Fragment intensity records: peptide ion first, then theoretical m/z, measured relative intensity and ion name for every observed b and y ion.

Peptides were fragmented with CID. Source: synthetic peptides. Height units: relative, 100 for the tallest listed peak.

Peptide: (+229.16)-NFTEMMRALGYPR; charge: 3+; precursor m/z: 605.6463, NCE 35
175.119 3 y1
272.172 6 y2
303.174 1 y5++
338.692 1 y6++
344.213 8 b1
416.743 4 y7++
435.235 7 y3
482.263 6 y8++
491.282 9 b2
492.257 33 y4
547.784 100 y9++
570.281 31 b7++
592.329 20 b3
612.305 3 y10++
662.341 13 b9++
676.378 35 y6
690.852 33 b10++
721.372 49 b4
736.363 21 y12++
772.384 82 b11++
820.910 33 b12++
832.479 2 y7
852.412 17 b5
983.453 5 b6

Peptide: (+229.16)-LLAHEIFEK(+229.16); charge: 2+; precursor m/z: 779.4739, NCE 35
343.254 63 b1
376.276 47 y1
397.242 1 b5++
456.338 75 b2
505.318 24 y2
516.290 7 y6++
527.375 89 b3
551.808 2 y7++
591.840 2 b8++
608.350 8 y8++
652.387 74 y3
664.434 42 b4
765.471 84 y4
793.477 57 b5
894.513 62 y5
906.561 46 b6
1031.572 100 y6
1053.629 19 b7
1102.609 67 y7
1182.672 34 b8
1215.693 68 y8

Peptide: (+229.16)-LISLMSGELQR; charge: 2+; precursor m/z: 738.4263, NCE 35
303.178 2 y2
343.254 65 b1
416.262 34 y3
456.338 46 b2
543.370 28 b3
545.304 4 y4
602.326 16 y5
656.454 39 b4
689.358 32 y6
787.495 38 b5
820.398 39 y7
874.527 19 b6
931.548 10 b7
933.482 23 y8
1020.514 100 y9
1060.591 66 b8
1133.598 91 y10
1173.675 21 b9
1301.734 20 b10

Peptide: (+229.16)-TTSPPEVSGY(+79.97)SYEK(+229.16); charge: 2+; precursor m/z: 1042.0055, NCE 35
331.218 8 b1
376.276 19 y1
432.266 19 b2
505.318 9 y2
519.298 70 b3
616.350 6 b4
668.382 8 y3
685.808 1 y9++
713.403 1 b5
734.334 8 y10++
755.414 14 y4
782.860 39 y11++
826.376 2 y12++
842.446 35 b6
941.514 35 b7
998.443 9 y5
1028.546 6 b8
1055.465 16 y6
1085.568 4 b9
1142.497 50 y7
1241.565 29 y8
1328.597 5 b10
1370.608 8 y9
1415.629 1 b11
1467.661 41 y10
1564.713 100 y11
1578.693 3 b12
1651.745 13 y12
1707.735 15 b13
1752.793 8 y13

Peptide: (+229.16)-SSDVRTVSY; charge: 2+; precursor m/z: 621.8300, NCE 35
269.113 2 y2
317.202 1 b1
387.719 4 b5++
404.234 2 b2
438.243 2 b6++
487.777 3 b7++
519.261 100 b3
531.293 7 b8++
724.399 88 y6
926.458 1 y8

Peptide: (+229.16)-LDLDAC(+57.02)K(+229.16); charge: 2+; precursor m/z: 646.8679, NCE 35
343.254 15 b1
361.689 2 y4++
376.276 22 y1
418.231 1 y5++
458.281 68 b2
475.744 2 y6++
536.306 12 y2
571.365 13 b3
607.344 100 y3
686.392 95 b4
722.370 20 y4
757.429 11 b5
835.455 62 y5
917.460 8 b6
950.481 31 y6

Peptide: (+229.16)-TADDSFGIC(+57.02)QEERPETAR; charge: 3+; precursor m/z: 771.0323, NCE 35
287.153 1 y5++
331.218 3 b1
347.204 11 y3
365.204 15 y6++
402.255 3 b2
429.725 9 y7++
476.246 2 y4
517.282 22 b3
558.276 1 y9++
573.299 23 y5
632.309 46 b4
638.291 4 y10++
694.833 3 y11++
719.341 8 b5
723.344 6 y12++
729.400 4 y6
796.878 2 y13++
840.394 100 y14++
858.443 4 y7
866.409 5 b6
869.899 21 b13++
897.907 49 y15++
918.425 3 b14++
923.431 21 b7
955.421 9 y16++
982.947 28 b15++
987.485 1 y8
990.939 13 y17++
1033.470 9 b16++
1036.515 15 b8
1068.989 30 b17++
1196.546 2 b9
1453.647 4 b11
1582.689 6 b12

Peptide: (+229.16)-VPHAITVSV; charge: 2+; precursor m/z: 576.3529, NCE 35
205.118 9 y2
304.187 3 y3
317.697 31 b4++
329.239 9 b1
374.239 57 b5++
405.234 9 y4
424.763 83 b6++
474.297 40 b7++
518.318 100 y5
563.350 11 b3
634.387 14 b4
747.471 46 b5
823.467 6 y8
848.519 6 b6
947.588 6 b7

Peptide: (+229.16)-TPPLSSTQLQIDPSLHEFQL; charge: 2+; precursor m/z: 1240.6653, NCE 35
407.229 1 y3
536.271 2 y4
638.407 4 b4
673.330 10 y5
725.440 3 b5
786.414 4 y6
812.472 3 b6
873.446 2 y7
913.519 3 b7
970.499 70 y8
973.033 9 b16++
1037.555 25 b17++
1041.578 9 b8
1075.560 21 y19++
1085.526 10 y9
1111.089 11 b18++
1154.662 13 b9
1175.118 29 b19++
1198.610 4 y10
1282.720 17 b10
1326.669 2 y11
1395.804 20 b11
1439.753 3 y12
1510.831 100 b12
1668.859 1 y14
1694.916 3 b14
1755.891 2 y15
1808.000 8 b15
1842.923 2 y16